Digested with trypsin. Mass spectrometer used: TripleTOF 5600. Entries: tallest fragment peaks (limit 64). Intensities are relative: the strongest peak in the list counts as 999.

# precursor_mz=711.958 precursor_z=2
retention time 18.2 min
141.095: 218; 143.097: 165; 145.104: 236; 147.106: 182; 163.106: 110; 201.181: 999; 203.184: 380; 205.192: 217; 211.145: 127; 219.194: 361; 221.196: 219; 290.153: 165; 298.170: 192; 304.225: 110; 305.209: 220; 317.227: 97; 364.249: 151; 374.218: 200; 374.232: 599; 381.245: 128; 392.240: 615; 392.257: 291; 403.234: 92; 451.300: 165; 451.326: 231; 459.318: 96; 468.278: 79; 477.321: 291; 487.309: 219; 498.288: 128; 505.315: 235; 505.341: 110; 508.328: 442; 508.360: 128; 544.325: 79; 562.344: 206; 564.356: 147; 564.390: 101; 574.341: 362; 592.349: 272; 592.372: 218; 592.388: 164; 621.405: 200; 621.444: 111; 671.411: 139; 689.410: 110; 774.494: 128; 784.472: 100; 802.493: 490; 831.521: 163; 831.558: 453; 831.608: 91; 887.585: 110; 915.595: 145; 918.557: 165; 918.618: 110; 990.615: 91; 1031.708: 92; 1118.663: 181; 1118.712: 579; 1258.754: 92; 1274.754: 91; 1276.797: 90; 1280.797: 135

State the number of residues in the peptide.
It contains 8 residues.

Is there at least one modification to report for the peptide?
Yes. Mods: an iTRAQ 8-plex tag on the N-terminus and an iTRAQ 8-plex tag on K8.

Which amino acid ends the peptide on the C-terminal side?
Lysine, K.

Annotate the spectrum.
451.326 -> y1; 831.558 -> y5; 392.240 -> b1; 592.372 -> b3; 689.410 -> b4; 802.493 -> b5; 915.595 -> b6; 487.309 -> b2-H2O; 574.341 -> b3-H2O; 671.411 -> b4-H2O; 784.472 -> b5-H2O; 364.249 -> a1; 564.356 -> a3; 887.585 -> a6; 305.209 -> intact tag

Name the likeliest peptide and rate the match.
[iTRAQ8plex]-SLSPIIGK[iTRAQ8plex]
Assignment confidence: very strong, 99%

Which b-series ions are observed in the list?
b1, b3, b4, b5 and b6.

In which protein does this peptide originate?
Band 4.1-like protein 1 (Epb41l1, Q9WTP0), residues 780 to 787.

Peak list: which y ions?
y1 and y5.

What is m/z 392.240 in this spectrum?
The peak at m/z 392.240 is b1: the first residue (S), charge 1+.